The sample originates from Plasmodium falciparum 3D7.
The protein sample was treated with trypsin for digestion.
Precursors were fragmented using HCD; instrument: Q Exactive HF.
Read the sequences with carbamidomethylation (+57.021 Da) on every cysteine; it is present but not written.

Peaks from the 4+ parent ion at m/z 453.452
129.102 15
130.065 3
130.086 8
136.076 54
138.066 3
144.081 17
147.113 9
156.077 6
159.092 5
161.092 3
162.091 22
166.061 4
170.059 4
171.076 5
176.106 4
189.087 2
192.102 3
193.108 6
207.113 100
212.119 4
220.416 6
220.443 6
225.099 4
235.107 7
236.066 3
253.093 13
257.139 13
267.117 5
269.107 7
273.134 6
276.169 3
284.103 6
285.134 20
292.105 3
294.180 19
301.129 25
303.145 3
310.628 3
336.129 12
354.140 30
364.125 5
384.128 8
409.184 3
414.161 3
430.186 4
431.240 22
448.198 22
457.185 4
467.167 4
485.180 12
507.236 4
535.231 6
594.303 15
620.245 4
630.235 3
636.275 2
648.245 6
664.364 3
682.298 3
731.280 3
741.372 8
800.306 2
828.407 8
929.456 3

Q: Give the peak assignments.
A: 147.113 is y1 | 294.180 is y2 | 431.240 is y3 | 594.303 is y4 | 741.372 is y5 | 828.407 is y6 | 929.456 is y7 | 235.107 is b2 | 129.102 is y1-H2O | 130.086 is y1-NH3 | 276.169 is y2-H2O | 207.113 is a2 | 161.092 is int TS-CO | 171.076 is int TS-H2O | 189.087 is int TS | 225.099 is int DH-CO | 253.093 is int DH | 257.139 is int HF-CO | 269.107 is int HM | 273.134 is int YH-CO | 285.134 is int HF | 301.129 is int YH | 336.129 is int TDH-H2O | 354.140 is int TDH | 448.198 is int FYH | 485.180 is int TDHM | 535.231 is int SFYH | 136.076 is Imm-Y

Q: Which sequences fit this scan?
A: {"SFTDHMYTSFYHFK": "99%"}